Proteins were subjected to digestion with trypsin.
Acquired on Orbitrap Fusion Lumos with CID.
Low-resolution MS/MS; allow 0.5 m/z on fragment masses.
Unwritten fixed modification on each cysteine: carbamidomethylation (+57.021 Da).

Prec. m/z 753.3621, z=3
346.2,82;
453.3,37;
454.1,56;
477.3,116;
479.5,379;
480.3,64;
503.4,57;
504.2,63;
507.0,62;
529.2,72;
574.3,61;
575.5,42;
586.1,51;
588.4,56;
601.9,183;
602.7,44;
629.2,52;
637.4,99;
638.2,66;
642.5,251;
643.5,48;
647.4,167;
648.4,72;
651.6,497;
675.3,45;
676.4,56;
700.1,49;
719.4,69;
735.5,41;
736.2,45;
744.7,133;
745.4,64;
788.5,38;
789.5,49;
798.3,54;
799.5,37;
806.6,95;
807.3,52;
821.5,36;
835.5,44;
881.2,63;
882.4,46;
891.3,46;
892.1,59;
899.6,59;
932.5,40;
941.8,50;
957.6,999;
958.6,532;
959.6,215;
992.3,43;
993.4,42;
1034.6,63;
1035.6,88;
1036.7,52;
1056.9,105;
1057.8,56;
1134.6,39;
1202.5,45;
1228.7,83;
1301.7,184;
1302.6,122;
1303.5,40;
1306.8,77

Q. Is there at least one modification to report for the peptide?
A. Modifications to report: none.

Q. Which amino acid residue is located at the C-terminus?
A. K = lysine.

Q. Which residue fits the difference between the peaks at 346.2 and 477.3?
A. A residue mass of 131.0, that of methionine (M), matches the observed gap of 131.1.

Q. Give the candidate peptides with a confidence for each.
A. AHGAFDQATMGDVPNVGLMAQK
Probability correct: 99%
Could also be: none in contention

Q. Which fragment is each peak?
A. 346.2 is y3; 477.3 is y4; 479.5 is y9^2; 601.9 is b12^2; 642.5 is b13-H2O^2; 647.4 is y6; 648.4 is y6 M+1; 651.6 is b13^2; 798.3 is b8; 806.6 is b16^2; 899.6 is b9; 957.6 is y9; 958.6 is y9 M+1; 1056.9 is b21^2; 1202.5 is b12; 1228.7 is y12; 1301.7 is b13; 1302.6 is b13 M+1

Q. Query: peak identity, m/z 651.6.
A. m/z 651.6 is due to b13^2, that is, the first 13 residues (AHGAFDQATMGDV), charge 2+.

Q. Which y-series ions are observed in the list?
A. y3, y4, y6, y9 and y12.

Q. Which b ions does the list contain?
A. b8, b9, b12, b13, b16 and b21.

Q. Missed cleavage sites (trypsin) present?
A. No missed cleavages.